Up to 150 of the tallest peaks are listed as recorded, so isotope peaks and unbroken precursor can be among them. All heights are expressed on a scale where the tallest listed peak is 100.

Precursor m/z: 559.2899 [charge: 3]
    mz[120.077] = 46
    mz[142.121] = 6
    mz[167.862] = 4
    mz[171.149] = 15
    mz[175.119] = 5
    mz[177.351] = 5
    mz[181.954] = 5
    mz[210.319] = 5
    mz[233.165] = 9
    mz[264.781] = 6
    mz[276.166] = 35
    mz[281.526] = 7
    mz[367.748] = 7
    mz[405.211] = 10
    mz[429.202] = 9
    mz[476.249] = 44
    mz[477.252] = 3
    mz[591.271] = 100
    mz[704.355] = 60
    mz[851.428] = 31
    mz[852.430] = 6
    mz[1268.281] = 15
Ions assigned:
171.149: a2
175.119: y1
276.166: y2
405.211: y3
476.249: y4
477.252: y4+i
591.271: y5
704.355: y6
851.428: y7
852.430: y7+i
Peptide call: VVEEAPSIFLDAETR, high, 99%
Formula: C74H118N18O26
Calculated mass: 1674.8465 Da
Precursor error: +0.8 ppm
Matched intensity: 71%
Bond coverage: 7 of 14
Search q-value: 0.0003
Protein match: Propionyl-CoA carboxylase alpha chain, mitochondrial (PCCA, P05165)
Protein positions: 299-313
Residues the ladder does not order: V1-I8

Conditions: The study's record names Homo sapiens and Mus musculus. The study develops two clickable isoprenoid analogues (YnF and YnGG) to enrich and quantify prenylated proteins in living cells by chemical proteomics. Designs include probe labelling with click chemistry and pull-down, inhibitor treatments such as the farnesyl transferase inhibitor Tipifarnib at several doses, and a Rep-1 knockout disease model for Choroideremia. Protease for the digest: trypsin. Instrument = Q Exactive.